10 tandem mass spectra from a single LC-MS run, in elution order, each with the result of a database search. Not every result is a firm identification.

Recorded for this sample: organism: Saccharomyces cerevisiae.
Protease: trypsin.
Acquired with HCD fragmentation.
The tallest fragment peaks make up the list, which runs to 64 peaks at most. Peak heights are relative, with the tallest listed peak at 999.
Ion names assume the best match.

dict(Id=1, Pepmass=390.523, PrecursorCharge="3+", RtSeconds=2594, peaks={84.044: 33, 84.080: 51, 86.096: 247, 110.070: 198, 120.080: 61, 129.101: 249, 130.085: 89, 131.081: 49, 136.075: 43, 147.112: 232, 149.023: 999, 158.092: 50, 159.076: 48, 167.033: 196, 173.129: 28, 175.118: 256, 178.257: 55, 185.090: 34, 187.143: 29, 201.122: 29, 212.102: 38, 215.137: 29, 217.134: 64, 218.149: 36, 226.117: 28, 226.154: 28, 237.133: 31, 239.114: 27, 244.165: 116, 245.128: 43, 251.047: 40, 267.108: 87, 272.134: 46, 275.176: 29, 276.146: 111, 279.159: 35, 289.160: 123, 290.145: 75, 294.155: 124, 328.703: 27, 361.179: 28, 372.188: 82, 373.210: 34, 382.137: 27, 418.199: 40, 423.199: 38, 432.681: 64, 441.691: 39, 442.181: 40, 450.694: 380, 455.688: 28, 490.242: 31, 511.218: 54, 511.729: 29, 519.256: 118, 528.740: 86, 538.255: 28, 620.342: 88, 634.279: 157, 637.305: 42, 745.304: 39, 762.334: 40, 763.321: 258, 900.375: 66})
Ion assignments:
* 84.044 = immonium E-H2O
* 86.096 = immonium L/I
* 110.070 = immonium H
* 158.092 = y1-NH3
* 175.118 = y1
* 272.134 = y2-H2O
* 290.145 = y2
* 294.155 = int(GVH)
* 382.137 = int(HED)
* 418.199 = y3
* 423.199 = int(GVHE)
* 441.691 = y7-H2O^2
* 442.181 = y7-NH3^2
* 450.694 = y7^2
* 519.256 = y4
* 528.740 = y9^2
* 634.279 = y5
* 745.304 = y6-H2O
* 763.321 = y6
* 900.375 = y7
Best candidate: LGVHEDTQN[Deamidated]R
Conf.: uncertain
Alternative assignments: LGVHEDTQ[Deamidated]NR [outside chance]

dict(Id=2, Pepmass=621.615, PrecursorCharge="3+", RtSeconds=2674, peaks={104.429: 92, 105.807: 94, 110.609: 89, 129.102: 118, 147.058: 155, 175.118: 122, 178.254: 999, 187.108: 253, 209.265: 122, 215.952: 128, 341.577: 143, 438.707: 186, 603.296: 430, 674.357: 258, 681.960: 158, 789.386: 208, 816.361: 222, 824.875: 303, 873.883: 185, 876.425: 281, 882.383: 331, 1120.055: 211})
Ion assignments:
* 175.118 = y1
* 187.108 = a2
* 438.707 = y7^2
* 674.357 = y5
* 789.386 = y6
* 816.361 = y13-NH3^2
* 824.875 = y13^2
* 873.883 = y14-NH3^2
* 876.425 = y7
* 882.383 = y14^2
Best candidate: VDC[+71.0371]NNQELSN[+0.9840]NKQER
Conf.: probable
Alternative assignments: none

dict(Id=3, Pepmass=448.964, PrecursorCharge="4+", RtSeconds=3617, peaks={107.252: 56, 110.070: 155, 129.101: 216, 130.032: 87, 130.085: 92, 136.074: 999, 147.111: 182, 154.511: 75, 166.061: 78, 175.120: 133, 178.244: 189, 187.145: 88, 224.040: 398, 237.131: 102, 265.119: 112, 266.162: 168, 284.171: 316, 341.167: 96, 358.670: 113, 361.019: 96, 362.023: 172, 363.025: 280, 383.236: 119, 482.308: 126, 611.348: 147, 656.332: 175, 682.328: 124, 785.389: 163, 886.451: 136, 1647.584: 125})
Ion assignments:
* 110.070 = immonium H
* 129.101 = y1-H2O
* 130.085 = y1-NH3
* 136.074 = immonium Y
* 147.111 = y1
* 237.131 = int(VH)
* 265.119 = a2
* 266.162 = y2-H2O
* 284.171 = y2
* 383.236 = y3
* 482.308 = y4
* 611.348 = y5
* 785.389 = y6
* 886.451 = y7
Best candidate: YESHNLYTC[+71.0371]EVVHK
Conf.: probable
Alternative assignments: none

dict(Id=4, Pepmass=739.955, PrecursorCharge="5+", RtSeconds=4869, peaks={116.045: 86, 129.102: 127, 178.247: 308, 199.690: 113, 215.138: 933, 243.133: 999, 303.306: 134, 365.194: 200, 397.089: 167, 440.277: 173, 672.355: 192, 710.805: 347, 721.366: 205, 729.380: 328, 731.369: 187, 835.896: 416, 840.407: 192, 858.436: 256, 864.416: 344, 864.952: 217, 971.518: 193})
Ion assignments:
* 129.102 = y1-H2O
* 215.138 = a2
* 243.133 = b2
* 365.194 = y7^2
* 672.355 = y6
* 729.380 = y7
* 840.407 = y8-H2O
* 858.436 = y8
* 971.518 = y9
Best candidate: LELGQGQYHSIEHYALHDNIM[Oxidation]EEIEGPKDANK via the M+1 peak
Conf.: uncertain
Alternative assignments: none

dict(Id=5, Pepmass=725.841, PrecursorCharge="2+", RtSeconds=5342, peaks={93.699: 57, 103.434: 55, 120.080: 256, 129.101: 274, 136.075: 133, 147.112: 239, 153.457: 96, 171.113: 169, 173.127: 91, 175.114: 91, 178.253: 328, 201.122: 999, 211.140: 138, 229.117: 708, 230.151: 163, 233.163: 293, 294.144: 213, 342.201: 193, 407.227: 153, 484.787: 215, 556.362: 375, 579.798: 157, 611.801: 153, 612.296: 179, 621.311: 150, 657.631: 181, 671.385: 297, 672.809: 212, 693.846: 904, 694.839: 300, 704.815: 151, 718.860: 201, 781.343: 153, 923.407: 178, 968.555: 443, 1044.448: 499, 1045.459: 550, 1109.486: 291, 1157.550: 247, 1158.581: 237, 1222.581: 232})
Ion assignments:
* 129.101 = y1-H2O
* 136.075 = immonium Y
* 147.112 = y1
* 201.122 = a2
* 229.117 = b2
* 230.151 = y2-CH4SO
* 294.144 = y2
* 342.201 = b3
* 407.227 = y3
* 1044.448 = b9
* 1045.459 = b9 13C
* 1109.486 = y9
* 1157.550 = b10
* 1222.581 = y10
Best candidate: DILSVDYTDIM[Oxidation]K plus a sodium ion in place of a proton (+21.982 Da), site not determined
Conf.: outside chance
Alternative assignments: none

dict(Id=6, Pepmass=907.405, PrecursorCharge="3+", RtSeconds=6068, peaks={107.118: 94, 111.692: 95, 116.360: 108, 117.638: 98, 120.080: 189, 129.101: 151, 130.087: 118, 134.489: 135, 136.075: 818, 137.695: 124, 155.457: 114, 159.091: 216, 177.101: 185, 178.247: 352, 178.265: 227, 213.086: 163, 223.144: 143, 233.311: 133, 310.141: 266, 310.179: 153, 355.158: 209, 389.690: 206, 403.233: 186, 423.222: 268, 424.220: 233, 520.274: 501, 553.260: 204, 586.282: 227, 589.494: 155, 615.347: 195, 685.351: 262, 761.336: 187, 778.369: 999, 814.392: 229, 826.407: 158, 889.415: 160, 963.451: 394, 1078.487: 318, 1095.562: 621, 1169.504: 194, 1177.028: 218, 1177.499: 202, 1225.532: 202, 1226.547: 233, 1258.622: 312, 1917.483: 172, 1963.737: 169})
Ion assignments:
* 120.080 = immonium F
* 129.101 = y1-H2O
* 130.087 = y1-NH3
* 136.075 = immonium Y
* 159.091 = immonium W
* 177.101 = a2
* 213.086 = int(PD)
* 310.141 = int(PPD)
* 310.179 = y2
* 389.690 = y6^2
* 423.222 = int(PPDI)
* 424.220 = y3
* 553.260 = y4
* 761.336 = y6-NH3
* 778.369 = y6
* 889.415 = y7-NH3
* 963.451 = y8
* 1078.487 = y9
* 1177.028 = y19^2
* 1225.532 = y10
Best candidate: GFYPPDIYVEWQM[Oxidation]N[Deamidated]GQPQENYK
Conf.: probable
Alternative assignments: none
Molecular formula: C125H170N28O39S
Monoisotopic mass: 2719.1901 Da

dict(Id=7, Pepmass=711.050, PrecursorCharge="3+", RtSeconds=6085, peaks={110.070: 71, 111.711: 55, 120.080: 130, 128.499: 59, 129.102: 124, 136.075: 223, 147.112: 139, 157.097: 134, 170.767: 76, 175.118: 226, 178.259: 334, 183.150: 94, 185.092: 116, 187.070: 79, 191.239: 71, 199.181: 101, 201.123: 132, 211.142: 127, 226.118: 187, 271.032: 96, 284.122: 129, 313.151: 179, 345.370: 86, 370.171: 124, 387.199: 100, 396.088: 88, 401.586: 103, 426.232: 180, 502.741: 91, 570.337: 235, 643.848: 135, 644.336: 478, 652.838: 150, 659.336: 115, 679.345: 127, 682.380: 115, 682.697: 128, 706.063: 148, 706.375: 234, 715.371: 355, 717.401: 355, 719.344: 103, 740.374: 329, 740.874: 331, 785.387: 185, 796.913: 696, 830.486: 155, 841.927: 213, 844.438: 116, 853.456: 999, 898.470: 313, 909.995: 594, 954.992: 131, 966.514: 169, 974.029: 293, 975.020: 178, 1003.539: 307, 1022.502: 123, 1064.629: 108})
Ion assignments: none
Best candidate: none found

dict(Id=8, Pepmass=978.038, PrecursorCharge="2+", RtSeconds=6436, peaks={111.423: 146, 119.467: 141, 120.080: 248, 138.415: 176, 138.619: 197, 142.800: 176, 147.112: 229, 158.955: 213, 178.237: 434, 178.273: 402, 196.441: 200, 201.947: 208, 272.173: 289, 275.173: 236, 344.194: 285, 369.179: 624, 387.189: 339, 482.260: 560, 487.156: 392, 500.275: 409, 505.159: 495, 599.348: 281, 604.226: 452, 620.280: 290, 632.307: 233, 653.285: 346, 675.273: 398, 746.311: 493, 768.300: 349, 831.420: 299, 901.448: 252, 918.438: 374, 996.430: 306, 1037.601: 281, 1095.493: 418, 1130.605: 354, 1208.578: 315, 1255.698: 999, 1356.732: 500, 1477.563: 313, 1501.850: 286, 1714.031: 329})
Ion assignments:
* 147.112 = y1
* 275.173 = y2
* 369.179 = b4-H2O
* 387.189 = b4
* 482.260 = b5-H2O
* 500.275 = b5
* 599.348 = b6
* 1255.698 = y11
* 1356.732 = y12
Best candidate: [Acetyl]-LSGSIVTPLDVENSLLQK
Conf.: uncertain
Alternative assignments: none

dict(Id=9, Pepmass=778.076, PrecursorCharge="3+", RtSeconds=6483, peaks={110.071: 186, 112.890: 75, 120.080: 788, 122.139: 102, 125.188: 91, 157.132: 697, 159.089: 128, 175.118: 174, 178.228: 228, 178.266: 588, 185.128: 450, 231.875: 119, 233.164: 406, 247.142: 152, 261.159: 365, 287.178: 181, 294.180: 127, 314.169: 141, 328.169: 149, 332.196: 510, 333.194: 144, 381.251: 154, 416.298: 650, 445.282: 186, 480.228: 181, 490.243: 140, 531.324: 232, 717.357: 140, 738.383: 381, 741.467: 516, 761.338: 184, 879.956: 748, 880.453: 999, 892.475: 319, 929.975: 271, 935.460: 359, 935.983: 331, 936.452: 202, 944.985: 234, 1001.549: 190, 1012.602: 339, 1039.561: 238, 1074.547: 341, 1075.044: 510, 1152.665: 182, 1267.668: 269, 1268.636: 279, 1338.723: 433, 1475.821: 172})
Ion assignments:
* 110.071 = immonium H
* 120.080 = immonium F
* 157.132 = a2
* 159.089 = immonium W
* 185.128 = b2
* 233.164 = int(LF-CO)
* 247.142 = int(FV)
* 261.159 = int(LF)
* 332.196 = b3
* 416.298 = y3
* 445.282 = b4
* 531.324 = y4
* 738.383 = y12^2
* 879.956 = y14^2
* 880.453 = y14^2 13C
* 935.460 = y15-H2O^2
* 1039.561 = y8
* 1074.547 = y17^2
* 1075.044 = y17^2 13C
* 1267.668 = y10
Best candidate: ALFLEPWHADIFDFVDIRK
Conf.: secure
Alternative assignments: none
Molecular formula: C113H162N26O28
Monoisotopic mass: 2331.2052 Da
Termini: one end was not made by the enzyme

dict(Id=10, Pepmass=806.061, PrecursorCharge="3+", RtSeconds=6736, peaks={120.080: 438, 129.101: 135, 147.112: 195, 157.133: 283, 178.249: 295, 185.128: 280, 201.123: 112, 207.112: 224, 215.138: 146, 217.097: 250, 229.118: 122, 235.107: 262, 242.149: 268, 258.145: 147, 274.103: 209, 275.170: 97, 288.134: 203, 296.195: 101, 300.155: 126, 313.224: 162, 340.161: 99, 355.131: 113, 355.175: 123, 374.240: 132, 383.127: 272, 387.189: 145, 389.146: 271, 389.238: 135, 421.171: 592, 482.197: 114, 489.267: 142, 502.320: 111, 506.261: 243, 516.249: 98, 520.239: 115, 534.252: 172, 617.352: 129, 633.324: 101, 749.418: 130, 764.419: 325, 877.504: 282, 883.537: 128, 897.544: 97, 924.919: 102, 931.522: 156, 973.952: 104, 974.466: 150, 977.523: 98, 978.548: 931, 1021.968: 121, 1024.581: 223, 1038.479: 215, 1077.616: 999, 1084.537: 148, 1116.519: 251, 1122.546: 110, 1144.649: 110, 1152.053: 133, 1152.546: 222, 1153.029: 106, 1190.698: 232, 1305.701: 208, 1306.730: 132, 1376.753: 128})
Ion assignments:
* 120.080 = immonium F
* 129.101 = y1-H2O
* 147.112 = y1
* 157.133 = a2
* 185.128 = b2
* 242.149 = b3
* 258.145 = y2-NH3
* 275.170 = y2
* 374.240 = y3
* 489.267 = y4
* 749.418 = y6
* 973.952 = y16^2
* 977.523 = y8
* 1038.479 = y17^2
* 1116.519 = y19^2
* 1152.053 = y20^2
* 1152.546 = y20^2 13C
Best candidate: LAGVEVSELIQM[Oxidation]DLDLFDVQK, carrying a calcium ion in place of two protons (+37.947 Da) at an undetermined site
Conf.: probable
Alternative assignments: none